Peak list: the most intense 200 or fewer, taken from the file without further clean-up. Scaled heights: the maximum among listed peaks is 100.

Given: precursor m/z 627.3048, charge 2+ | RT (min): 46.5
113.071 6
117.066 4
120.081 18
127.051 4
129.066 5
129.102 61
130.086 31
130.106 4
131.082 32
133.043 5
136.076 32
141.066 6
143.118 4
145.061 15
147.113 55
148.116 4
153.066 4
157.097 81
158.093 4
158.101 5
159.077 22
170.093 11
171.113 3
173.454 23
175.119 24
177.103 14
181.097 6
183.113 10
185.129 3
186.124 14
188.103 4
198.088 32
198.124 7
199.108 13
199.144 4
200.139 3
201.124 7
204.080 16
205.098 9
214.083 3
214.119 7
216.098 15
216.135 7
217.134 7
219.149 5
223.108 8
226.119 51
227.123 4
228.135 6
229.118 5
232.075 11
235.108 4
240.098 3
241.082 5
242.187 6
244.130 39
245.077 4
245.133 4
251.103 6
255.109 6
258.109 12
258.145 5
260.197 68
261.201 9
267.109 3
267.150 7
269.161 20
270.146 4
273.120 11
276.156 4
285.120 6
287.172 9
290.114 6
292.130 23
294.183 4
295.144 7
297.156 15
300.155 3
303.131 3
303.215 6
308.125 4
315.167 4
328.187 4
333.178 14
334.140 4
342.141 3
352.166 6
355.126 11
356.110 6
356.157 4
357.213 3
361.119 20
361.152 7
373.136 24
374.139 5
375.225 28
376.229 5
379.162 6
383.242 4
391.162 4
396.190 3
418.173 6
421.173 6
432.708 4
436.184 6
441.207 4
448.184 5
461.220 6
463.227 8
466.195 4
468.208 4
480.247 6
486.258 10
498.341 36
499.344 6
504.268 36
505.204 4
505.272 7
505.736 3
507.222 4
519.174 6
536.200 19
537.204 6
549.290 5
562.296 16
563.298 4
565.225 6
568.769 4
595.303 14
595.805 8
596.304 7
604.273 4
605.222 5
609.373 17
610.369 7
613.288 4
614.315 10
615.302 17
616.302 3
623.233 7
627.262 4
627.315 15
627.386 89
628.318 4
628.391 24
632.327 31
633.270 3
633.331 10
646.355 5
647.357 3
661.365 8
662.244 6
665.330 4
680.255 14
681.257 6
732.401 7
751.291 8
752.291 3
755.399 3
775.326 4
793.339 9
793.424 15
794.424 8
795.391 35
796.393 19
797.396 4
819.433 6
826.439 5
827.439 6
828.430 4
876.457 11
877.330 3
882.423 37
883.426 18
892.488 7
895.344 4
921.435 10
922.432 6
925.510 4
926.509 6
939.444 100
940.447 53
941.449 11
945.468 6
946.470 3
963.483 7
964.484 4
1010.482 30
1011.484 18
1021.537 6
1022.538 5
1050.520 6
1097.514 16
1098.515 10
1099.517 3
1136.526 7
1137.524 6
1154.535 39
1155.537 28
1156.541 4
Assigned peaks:
117.066  internal GS-28
127.051  internal GS-18
129.066  internal AG
129.102  a2
130.086  y1-17
130.106  a2+i
131.082  internal SA-28
136.076  Y immonium
141.066  internal SA-18
145.061  internal GS
147.113  y1
148.116  y1+i
157.097  b2
158.101  b2+i
159.077  internal SA
198.088  internal GSA-18
201.124  internal DI-28
216.098  internal GSA
216.135  a3
223.108  internal SY-28
226.119  b3-18
227.123  b3-18+i
229.118  internal DI
240.098  internal QE-18
242.187  y2-18
244.130  b3
245.077  internal ED
245.133  b3+i
251.103  internal SY
258.109  internal QE
260.197  y2
261.201  y2+i
273.120  internal GSAG
287.172  a4
290.114  internal GSY-18
292.130  internal YQ
297.156  b4-18
303.131  internal SAGS
308.125  internal GSY
315.167  b4
355.126  internal QED-18
357.213  y3-18
361.152  internal SYQ-18
373.136  internal QED
374.139  internal QED+i
375.225  y3
376.229  y3+i
379.162  internal SYQ
421.173  internal YQE
432.708  y7-18^2
436.184  internal GSYQ
441.207  b6-18
461.220  y8-18^2
486.258  y4-18
504.268  y4
505.272  y4+i
536.200  internal YQED
537.204  internal YQED+i
568.769  y11-18^2
604.273  b7-18
614.315  y5-18
615.302  y5-17
616.302  y5-17+i
632.327  y5
633.331  y5+i
795.391  y6
796.393  y6+i
797.396  y6+2i
882.423  y7
883.426  y7+i
921.435  y8-18
922.432  y8-18+i
939.444  y8
940.447  y8+i
941.449  y8+2i
1010.482  y9
1011.484  y9+i
1097.514  y10
1098.515  y10+i
1099.517  y10+2i
1136.526  y11-18
1137.524  y11-18+i
1154.535  y11
1155.537  y11+i
1156.541  y11+2i
Call: VGSAGSYQEDIK, 99%
Formula: C53H84N14O21
Calculated monoisotopic mass: 1252.5935 Da
Precursor error: +1.2 ppm
Protein: Uridine phosphorylase (deoD, D5RD99)
Location: 94-105
Taxon: Fusobacterium nucleatum
Observed mass: 1252.595 Da

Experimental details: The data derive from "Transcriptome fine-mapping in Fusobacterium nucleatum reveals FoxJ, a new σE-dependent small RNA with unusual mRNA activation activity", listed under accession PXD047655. The origin of the sample is Fusobacterium nucleatum subsp. nucleatum ATCC 23726. Protein digestion was performed with trypsin. Spectra were acquired by HCD fragmentation; the instrument was Orbitrap Fusion.